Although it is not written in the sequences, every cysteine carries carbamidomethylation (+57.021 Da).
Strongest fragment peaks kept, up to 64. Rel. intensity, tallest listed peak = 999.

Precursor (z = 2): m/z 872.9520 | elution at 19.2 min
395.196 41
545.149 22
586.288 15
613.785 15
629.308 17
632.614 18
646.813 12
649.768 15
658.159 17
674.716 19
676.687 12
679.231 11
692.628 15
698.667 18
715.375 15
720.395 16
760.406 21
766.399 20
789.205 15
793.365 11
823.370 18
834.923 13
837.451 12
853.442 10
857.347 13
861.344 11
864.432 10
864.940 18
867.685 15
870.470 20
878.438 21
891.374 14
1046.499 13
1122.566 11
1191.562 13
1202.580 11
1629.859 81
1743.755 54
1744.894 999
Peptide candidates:
- DVTPIPHN[Deamidated]GCRPPKR (90%)
Modified residues: deamidation on N8 | Chemical formula: C74H121N25O22S | Monoisotopic mass: 1743.8839 Da | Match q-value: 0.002 | Precursor neutral mass: 1743.889 Da | Residues the ladder does not order: V2-T3, P4-N8, G9-R15
Annotated peaks:
395.196 41 ?
545.149 22 ?
586.288 15 ?
613.785 15 ?
629.308 17 ?
632.614 18 ?
646.813 12 ?
649.768 15 ?
658.159 17 ?
674.716 19 ?
676.687 12 ?
679.231 11 ?
692.628 15 ?
698.667 18 ?
715.375 15 y12²⁺
720.395 16 ?
760.406 21 ?
766.399 20 ?
789.205 15 ?
793.365 11 ?
823.370 18 ?
834.923 13 ?
837.451 12 ?
853.442 10 y7-NH3
857.347 13 ?
861.344 11 ?
864.432 10 p-NH3²⁺
864.940 18 p-NH3²⁺ isotope
867.685 15 ?
870.470 20 y7
878.438 21 ?
891.374 14 ?
1046.499 13 ?
1122.566 11 ?
1191.562 13 ?
1202.580 11 y10-NH3
1629.859 81 y14
1743.755 54 ?
1744.894 999 p

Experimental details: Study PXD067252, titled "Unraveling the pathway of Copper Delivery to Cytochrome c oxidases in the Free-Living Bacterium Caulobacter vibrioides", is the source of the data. The sample was taken from Caulobacter vibrioides NA1000. The sample: strain: NA1000; material: whole cells. Enzyme used for proteolysis: trypsin. The instrument in this experiment was timsTOF Pro.